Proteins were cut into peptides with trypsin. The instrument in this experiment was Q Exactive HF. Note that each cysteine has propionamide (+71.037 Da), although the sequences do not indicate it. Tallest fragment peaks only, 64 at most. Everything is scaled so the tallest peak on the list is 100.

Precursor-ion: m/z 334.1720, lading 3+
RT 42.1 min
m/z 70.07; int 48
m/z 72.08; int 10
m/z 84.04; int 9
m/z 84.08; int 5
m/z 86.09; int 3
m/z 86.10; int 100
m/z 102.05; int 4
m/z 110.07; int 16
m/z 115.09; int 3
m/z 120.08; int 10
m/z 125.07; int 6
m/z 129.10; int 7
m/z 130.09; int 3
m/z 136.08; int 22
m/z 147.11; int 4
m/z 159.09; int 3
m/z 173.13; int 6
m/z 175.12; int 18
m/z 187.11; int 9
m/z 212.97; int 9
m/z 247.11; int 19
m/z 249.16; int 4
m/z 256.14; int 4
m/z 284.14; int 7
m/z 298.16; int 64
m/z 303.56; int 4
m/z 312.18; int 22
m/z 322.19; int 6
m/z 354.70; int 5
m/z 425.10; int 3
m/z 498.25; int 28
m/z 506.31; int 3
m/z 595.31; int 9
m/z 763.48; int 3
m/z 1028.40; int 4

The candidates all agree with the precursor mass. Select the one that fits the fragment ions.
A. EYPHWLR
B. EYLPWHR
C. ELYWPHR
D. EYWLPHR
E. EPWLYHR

Select B (EYLPWHR). Matched ions (b and y): 2 for A, 6 for B, 4 for C, 3 for D and 2 for E.

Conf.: 0.99
Identified fragments:
86.10  imm(L/I)
298.16  y4++
70.07  imm(P)
498.25  y3
136.08  imm(Y)
312.18  y2
175.12  y1
110.07  imm(H)
595.31  y4
84.04  imm(E-H2O)
284.14  int PW
354.70  y5++
102.05  a1
159.09  imm(W)